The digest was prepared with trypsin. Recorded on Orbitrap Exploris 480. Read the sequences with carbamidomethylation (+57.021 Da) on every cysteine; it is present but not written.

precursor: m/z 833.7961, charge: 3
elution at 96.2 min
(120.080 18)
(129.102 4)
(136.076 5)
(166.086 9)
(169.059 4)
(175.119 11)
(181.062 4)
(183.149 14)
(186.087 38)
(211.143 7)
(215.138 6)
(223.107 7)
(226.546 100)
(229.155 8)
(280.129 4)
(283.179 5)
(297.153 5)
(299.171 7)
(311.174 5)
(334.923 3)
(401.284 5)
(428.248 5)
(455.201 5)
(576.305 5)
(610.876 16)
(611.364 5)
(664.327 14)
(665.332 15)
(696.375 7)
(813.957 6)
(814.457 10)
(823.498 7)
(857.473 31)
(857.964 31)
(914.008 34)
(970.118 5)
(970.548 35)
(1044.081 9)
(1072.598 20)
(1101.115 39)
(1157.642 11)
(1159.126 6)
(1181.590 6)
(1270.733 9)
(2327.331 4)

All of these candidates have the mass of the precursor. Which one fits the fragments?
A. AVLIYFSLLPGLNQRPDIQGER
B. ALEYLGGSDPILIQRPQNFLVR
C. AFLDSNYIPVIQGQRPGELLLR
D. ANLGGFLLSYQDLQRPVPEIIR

The answer is ANLGGFLLSYQDLQRPVPEIIR, option D. Matched b and y ions: 1 for A, 4 for B, 2 for C and 14 for D.

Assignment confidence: 99%
Matched peaks: 175.119 [y1], 401.284 [y3], 823.498 [y7], 610.876 [y10^2], 813.957 [y13^2], 857.473 [y14^2], 914.008 [y15^2], 970.548 [y16^2], 1044.081 [y17^2], 1072.598 [y18^2], 1101.115 [y19^2], 1157.642 [y20^2], 186.087 [b2], 299.171 [b3], 169.059 [b2-17], 120.080 [F immonium], 136.076 [Y immonium], 814.457 [y13^2+i]